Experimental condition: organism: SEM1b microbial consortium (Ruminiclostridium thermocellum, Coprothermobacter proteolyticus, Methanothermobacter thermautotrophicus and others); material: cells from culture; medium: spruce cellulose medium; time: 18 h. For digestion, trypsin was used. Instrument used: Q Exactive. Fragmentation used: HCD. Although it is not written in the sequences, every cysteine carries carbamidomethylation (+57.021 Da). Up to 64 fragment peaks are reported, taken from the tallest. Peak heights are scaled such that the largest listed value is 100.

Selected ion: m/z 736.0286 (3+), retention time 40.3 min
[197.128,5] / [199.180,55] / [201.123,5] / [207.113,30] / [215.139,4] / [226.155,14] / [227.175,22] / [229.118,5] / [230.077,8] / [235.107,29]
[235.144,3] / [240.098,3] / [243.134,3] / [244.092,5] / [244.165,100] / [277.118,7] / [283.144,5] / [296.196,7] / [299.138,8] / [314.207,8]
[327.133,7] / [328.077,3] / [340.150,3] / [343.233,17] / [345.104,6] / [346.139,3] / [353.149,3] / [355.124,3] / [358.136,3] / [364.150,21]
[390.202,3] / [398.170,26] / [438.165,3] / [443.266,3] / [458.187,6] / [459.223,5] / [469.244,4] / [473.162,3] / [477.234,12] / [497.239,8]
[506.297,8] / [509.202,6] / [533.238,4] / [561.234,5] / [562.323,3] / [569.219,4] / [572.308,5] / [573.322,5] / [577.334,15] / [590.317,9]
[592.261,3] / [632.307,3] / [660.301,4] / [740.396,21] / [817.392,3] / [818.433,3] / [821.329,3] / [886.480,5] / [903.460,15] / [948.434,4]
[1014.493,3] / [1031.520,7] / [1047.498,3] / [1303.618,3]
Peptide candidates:
#1 LISFELDNDQQYYAYVPK	99%
PTMs: none; Elemental formula: C103H148N22O32; Theoretical neutral mass: 2205.0630 Da; Explained intensity: 87%; Bonds covered: 12 of 17; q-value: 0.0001; Measured neutral mass: 2205.064 Da; Order taken from the database: F4-E5, L6-D7, N8-D9, P17-K18
Annotated peaks: internal VP at 197.128, a2+ at 199.180, internal IS at 201.123, internal SF-CO at 207.113, internal EL-CO at 215.139, y2-H2O+ at 226.155, b2+ at 227.175, internal LD at 229.118, internal DN at 230.077, internal SF at 235.107, internal EL at 243.134, internal DQ at 244.092, y2+ at 244.165, internal FE at 277.118, b3-H2O+ at 296.196, internal YY-CO at 299.138, b3+ at 314.207, internal YY at 327.133, y3+ at 343.233, internal DND at 345.104, internal SFE-H2O at 346.139, internal NDQ at 358.136, internal SFE at 364.150, internal FEL at 390.202, internal YYA at 398.170, b4-H2O+ at 443.266, internal LDND at 458.187, internal DNDQ at 473.162, internal ISFE at 477.234, internal YAYV at 497.239, y4+ at 506.297, internal YYAY at 561.234, a5+ at 562.323, b5-H2O+ at 572.308, y5+ at 577.334, b5+ at 590.317, y6+ at 740.396, b7+ at 818.433, y7+ at 903.460, y8-NH3+ at 1014.493, y8+ at 1031.520, b9+ at 1047.498, b11+ at 1303.618